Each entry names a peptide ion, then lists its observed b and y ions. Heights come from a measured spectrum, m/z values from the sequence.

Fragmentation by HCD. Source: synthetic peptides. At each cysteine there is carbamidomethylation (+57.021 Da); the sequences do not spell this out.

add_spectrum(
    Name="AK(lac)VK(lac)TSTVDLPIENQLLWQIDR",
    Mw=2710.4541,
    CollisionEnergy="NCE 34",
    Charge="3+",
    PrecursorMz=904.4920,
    ms2={717.368: (100, "y5"), 830.452: (82, "y6"), 175.119: (72, "y1"), 272.160: (57, "b2"), 943.536: (56, "y7"), 1524.817: (55, "y12"), 531.289: (44, "y4"), 1314.680: (43, "y10"), 1185.637: (42, "y9"), 371.229: (35, "b3"), 571.345: (30, "b4"), 290.146: (28, "y2"), 1071.595: (25, "y8"), 1074.568: (25, "b9"), 403.230: (24, "y3"), 1427.764: (20, "y11"), 1526.831: (20, "b13"), 1187.652: (19, "b10"), 672.393: (14, "b5"), 762.912: (13, "y12²⁺"), 759.425: (8, "b6"), 959.541: (7, "b8")}
)

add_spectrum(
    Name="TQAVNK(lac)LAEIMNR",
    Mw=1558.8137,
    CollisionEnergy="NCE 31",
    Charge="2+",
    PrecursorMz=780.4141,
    ms2={230.114: (100, "b2"), 301.151: (99, "b3"), 1160.609: (87, "y9"), 846.450: (66, "y7"), 733.366: (59, "y6"), 1330.715: (48, "y11"), 1259.678: (34, "y10"), 533.286: (24, "y4"), 1046.566: (24, "y8"), 662.329: (24, "y5"), 420.202: (23, "y3"), 175.119: (22, "y1"), 289.162: (14, "y2"), 400.219: (13, "b4"), 714.378: (13, "b6"), 414.235: (8, "b7²⁺"), 827.462: (6, "b7"), 514.262: (5, "b5"), 1027.542: (3, "b9"), 898.499: (2, "b8"), 1271.666: (2, "b11"), 1140.626: (2, "b10"), 665.861: (2, "y11²⁺"), 580.808: (1, "y9²⁺"), 570.817: (1, "b10²⁺"), 1458.773: (1, "y12"), 630.342: (1, "y10²⁺")}
)

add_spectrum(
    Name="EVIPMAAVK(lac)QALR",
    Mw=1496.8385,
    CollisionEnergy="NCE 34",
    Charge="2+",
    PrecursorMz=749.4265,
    ms2={1156.651: (100, "y10"), 928.557: (55, "y8"), 229.118: (42, "b2"), 175.119: (32, "y1"), 857.520: (26, "y7"), 1059.598: (24, "y9"), 578.829: (18, "y10²⁺"), 786.483: (17, "y6"), 687.415: (16, "y5"), 487.299: (8, "y4"), 288.203: (5, "y2"), 359.240: (5, "y3"), 1269.735: (3, "y11"), 635.371: (3, "y11²⁺")}
)

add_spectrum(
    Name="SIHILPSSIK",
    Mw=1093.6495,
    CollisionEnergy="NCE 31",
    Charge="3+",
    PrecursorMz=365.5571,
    ms2={338.182: (100, "b3"), 531.314: (79, "y5"), 451.266: (63, "b4"), 266.160: (46, "y5²⁺"), 434.261: (38, "y4"), 147.113: (34, "y1"), 347.229: (22, "y3"), 564.350: (20, "b5"), 260.197: (10, "y2"), 447.774: (10, "y8²⁺"), 201.123: (8, "b2"), 644.398: (3, "y6"), 331.205: (2, "b6²⁺"), 282.679: (1, "b5²⁺"), 322.703: (1, "y6²⁺"), 757.482: (1, "y7"), 748.435: (1, "b7"), 504.316: (1, "y9²⁺"), 169.595: (1, "b3²⁺"), 374.721: (1, "b7²⁺")}
)

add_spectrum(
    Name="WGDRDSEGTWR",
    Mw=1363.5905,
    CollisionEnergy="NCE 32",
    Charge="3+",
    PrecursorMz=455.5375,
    ms2={589.763: (100, "y10²⁺"), 519.267: (23, "y4"), 175.119: (15, "y1"), 503.739: (10, "y8²⁺"), 361.198: (7, "y2"), 462.246: (7, "y3"), 648.310: (5, "y5"), 735.342: (4, "y6"), 850.369: (2, "y7"), 231.627: (2, "y3²⁺"), 561.252: (2, "y9²⁺"), 717.295: (2, "b6"), 260.137: (1, "y4²⁺"), 1004.407: (1, "b9"), 846.338: (1, "b7"), 258.122: (1, "b4²⁺"), 324.659: (1, "y5²⁺"), 630.263: (1, "b5"), 515.236: (1, "b4"), 1178.518: (1, "y10")}
)

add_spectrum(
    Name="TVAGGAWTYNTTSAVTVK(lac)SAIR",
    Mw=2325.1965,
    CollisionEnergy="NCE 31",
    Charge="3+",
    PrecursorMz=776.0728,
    ms2={175.119: (100, "y1"), 201.123: (77, "b2"), 846.504: (37, "y7"), 745.457: (25, "y6"), 272.160: (25, "b3"), 945.573: (24, "y8"), 646.388: (24, "y5"), 329.182: (13, "b4"), 643.320: (12, "b7"), 288.203: (11, "y2"), 446.272: (11, "y4"), 457.241: (9, "b6"), 999.518: (5, "y18²⁺"), 1103.642: (4, "y10"), 907.431: (3, "b9"), 386.203: (2, "b5"), 1016.610: (2, "y9")}
)

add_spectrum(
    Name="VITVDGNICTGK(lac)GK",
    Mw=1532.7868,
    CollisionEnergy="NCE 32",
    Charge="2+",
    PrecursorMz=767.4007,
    ms2={213.160: (100, "b2"), 314.207: (54, "b3"), 204.134: (38, "y2"), 461.272: (32, "y4"), 562.320: (28, "y5"), 1006.499: (19, "y9"), 404.250: (12, "y3"), 147.113: (9, "y1"), 699.367: (4, "b7"), 610.801: (4, "y11²⁺"), 812.451: (3, "b8"), 528.303: (2, "b5"), 413.276: (2, "b4"), 972.482: (2, "b9"), 722.350: (2, "y6"), 561.266: (1, "y10²⁺"), 1130.551: (1, "b11"), 835.434: (1, "y7"), 503.753: (1, "y9²⁺")}
)

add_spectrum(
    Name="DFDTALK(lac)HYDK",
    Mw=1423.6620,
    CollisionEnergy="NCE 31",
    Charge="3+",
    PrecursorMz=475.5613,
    ms2={147.113: (100, "y1"), 581.791: (66, "y9²⁺"), 263.103: (59, "b2"), 473.753: (54, "y7²⁺"), 425.203: (52, "y3"), 524.277: (50, "y8²⁺"), 762.378: (49, "y5"), 562.262: (49, "y4"), 438.235: (40, "y6²⁺"), 262.140: (39, "y2"), 946.499: (35, "y7"), 875.462: (26, "y6"), 378.130: (8, "b3"), 381.693: (5, "y5²⁺"), 281.635: (3, "y4²⁺"), 1047.547: (1, "y8")}
)

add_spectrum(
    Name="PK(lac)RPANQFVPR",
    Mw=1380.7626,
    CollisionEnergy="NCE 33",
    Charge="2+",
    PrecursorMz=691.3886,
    ms2={928.500: (100, "y8"), 1110.605: (38, "b9"), 454.277: (32, "b3"), 506.272: (28, "b8²⁺"), 272.172: (28, "y2"), 432.738: (24, "b7²⁺"), 175.119: (15, "y1"), 298.176: (13, "b2"), 1011.537: (13, "b8"), 864.469: (11, "b7"), 542.804: (7, "y9²⁺"), 555.806: (7, "b9²⁺"), 371.240: (6, "y3"), 518.309: (4, "y4"), 760.410: (4, "y6")}
)

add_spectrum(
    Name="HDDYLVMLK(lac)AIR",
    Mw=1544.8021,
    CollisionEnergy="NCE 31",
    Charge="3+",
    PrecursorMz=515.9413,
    ms2={644.267: (100, "b5"), 559.356: (93, "y4"), 672.440: (76, "y5"), 803.481: (75, "y6"), 175.119: (70, "y1"), 743.336: (63, "b6"), 531.183: (53, "b4"), 359.240: (32, "y3"), 402.244: (31, "y6²⁺"), 336.724: (17, "y5²⁺"), 874.376: (9, "b7"), 280.182: (9, "y4²⁺"), 288.203: (8, "y2"), 368.120: (7, "b3"), 266.095: (2, "b4²⁺"), 902.549: (2, "y7")}
)

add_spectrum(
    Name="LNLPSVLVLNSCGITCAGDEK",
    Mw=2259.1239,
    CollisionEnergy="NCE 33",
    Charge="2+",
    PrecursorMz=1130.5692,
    ms2={228.134: (100, "b2"), 1424.615: (85, "y13"), 780.319: (72, "y7"), 1311.530: (57, "y12"), 679.272: (40, "y6"), 1197.487: (35, "y11"), 950.425: (32, "y9"), 1110.455: (31, "y10"), 1523.683: (29, "y14"), 1636.767: (28, "y15"), 519.241: (27, "y5"), 448.204: (24, "y4"), 624.372: (20, "b6"), 341.218: (15, "b3"), 836.524: (13, "b8"), 737.456: (11, "b7"), 147.113: (8, "y1")}
)

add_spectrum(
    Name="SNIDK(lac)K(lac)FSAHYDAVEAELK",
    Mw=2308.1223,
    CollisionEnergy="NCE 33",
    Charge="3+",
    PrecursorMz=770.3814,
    ms2={202.082: (100, "b2"), 997.989: (35, "y16²⁺"), 260.197: (34, "y2"), 1037.515: (31, "y9"), 147.113: (28, "y1"), 589.319: (26, "y5"), 1174.574: (22, "y10"), 840.417: (21, "y14²⁺"), 1332.643: (20, "y12"), 740.359: (20, "y13²⁺"), 874.452: (18, "y8"), 460.277: (17, "y4"), 1479.711: (16, "y13"), 587.791: (15, "y10²⁺"), 940.475: (15, "y15²⁺"), 315.166: (12, "b3"), 666.825: (11, "y12²⁺"), 1054.531: (10, "y17²⁺"), 759.425: (10, "y7"), 1245.611: (9, "y11"), 688.388: (6, "y6"), 623.309: (5, "y11²⁺"), 430.193: (5, "b4"), 1064.526: (5, "b8"), 389.239: (4, "y3"), 811.378: (3, "b13²⁺"), 1679.828: (3, "y14")}
)